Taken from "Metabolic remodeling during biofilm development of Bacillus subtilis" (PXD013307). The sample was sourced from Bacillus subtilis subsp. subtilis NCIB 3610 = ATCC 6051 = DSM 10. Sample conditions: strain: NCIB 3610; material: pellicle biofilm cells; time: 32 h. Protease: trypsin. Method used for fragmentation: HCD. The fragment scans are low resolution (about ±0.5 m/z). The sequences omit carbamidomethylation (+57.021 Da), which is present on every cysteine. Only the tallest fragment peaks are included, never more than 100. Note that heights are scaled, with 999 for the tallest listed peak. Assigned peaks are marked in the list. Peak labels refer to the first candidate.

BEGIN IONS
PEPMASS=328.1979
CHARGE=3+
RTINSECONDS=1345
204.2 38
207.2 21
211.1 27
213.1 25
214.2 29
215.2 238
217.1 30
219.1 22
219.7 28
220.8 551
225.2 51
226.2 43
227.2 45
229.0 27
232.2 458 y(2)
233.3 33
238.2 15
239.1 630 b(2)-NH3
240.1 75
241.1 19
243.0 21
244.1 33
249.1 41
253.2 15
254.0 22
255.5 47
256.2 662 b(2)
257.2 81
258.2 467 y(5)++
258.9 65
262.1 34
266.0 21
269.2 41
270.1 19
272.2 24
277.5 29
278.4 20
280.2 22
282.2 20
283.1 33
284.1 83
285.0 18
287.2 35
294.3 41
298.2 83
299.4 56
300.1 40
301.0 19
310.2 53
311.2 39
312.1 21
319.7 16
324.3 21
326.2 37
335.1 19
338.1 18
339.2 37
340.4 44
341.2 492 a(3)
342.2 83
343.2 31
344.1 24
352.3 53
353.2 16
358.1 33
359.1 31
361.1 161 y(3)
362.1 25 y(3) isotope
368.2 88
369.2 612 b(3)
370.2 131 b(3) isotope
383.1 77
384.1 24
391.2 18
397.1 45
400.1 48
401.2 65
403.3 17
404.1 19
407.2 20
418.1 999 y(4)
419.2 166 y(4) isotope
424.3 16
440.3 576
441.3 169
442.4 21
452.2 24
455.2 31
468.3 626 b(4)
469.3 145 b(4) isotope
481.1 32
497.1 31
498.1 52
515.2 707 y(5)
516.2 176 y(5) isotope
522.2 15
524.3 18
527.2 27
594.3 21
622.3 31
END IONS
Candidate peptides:
* VRLVPGEGR, 0.99
Mods: none; Elemental formula: C42H75N15O12; Monoisotopic mass: 981.5720 Da; Error: -0.1 ppm; From protein: Small ribosomal subunit protein uS9 (rpsI, P21470); Location: 19-27